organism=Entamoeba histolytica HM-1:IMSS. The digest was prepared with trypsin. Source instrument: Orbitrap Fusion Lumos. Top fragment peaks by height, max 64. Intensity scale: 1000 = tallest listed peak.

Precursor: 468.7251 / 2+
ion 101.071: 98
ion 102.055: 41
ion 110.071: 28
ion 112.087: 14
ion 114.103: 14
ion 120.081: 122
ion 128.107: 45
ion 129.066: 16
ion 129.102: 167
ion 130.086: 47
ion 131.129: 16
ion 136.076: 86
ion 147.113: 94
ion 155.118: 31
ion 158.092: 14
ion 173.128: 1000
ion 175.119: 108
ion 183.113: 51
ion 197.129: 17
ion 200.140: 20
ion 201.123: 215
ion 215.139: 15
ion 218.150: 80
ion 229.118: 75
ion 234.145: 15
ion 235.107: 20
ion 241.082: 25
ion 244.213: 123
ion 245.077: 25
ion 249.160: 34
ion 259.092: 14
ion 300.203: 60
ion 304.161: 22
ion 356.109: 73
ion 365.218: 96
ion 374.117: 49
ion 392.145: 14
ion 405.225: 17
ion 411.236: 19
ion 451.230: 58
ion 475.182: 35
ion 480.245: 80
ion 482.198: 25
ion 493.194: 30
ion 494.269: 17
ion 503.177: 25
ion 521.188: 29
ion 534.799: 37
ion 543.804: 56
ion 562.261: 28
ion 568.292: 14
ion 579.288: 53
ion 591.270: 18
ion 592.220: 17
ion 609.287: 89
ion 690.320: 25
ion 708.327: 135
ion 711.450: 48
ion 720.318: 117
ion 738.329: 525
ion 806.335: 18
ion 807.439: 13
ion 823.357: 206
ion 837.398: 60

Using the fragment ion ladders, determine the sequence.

The neutral mass calculated from the precursor m/z 468.7251 and charge 2+ is 935.436 Da.

y series, C-terminal end first, starting from the mass of water plus a proton (19.018):
y1 175.119: +156.101 = R
y2 304.161: +129.042 = E
y3 451.230: +147.069 = F
y4 579.288: +128.058 = Q
y5 708.327: +129.039 = E
y6 823.357: +115.030 = D
Whole peptide (MH+) minus the last y ion: 113.09 = L/I

It matches LDEQFER, which is 935.435 Da by calculation. The steps do not tell L from I, so the letters chosen there are not shown by the ladders.

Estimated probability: 0.99
What each peak is: 101.071 is Q immonium, 102.055 is E immonium, 112.087 is R-NH3 immonium, 120.081 is F immonium, 158.092 is y1-NH3, 175.119 is y1, 201.123 is a2, 229.118 is b2, 304.161 is y2, 451.230 is y3, 562.261 is y4-NH3, 579.288 is y4, 690.320 is y5-H2O, 708.327 is y5, 806.335 is y6-NH3, 823.357 is y6